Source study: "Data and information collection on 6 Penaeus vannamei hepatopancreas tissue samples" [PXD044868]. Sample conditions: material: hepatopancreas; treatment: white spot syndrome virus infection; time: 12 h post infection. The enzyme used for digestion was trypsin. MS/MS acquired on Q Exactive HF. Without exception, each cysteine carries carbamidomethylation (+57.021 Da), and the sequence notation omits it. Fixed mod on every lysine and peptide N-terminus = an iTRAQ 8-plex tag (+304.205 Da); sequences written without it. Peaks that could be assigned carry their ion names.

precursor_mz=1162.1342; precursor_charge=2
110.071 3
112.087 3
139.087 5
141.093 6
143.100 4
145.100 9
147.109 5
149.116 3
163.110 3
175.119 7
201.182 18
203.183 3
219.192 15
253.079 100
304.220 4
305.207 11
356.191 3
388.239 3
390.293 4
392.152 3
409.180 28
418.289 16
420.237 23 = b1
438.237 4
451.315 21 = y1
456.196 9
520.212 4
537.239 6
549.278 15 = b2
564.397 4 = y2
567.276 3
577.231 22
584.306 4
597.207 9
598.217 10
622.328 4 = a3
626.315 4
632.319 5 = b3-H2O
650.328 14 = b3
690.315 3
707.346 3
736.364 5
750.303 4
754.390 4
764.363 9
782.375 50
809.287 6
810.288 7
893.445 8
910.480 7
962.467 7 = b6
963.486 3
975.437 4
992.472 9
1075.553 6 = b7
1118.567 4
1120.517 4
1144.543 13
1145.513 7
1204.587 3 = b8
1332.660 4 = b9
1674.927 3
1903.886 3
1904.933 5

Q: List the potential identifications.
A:
1. DETPTNLEQAENLIK (near certain)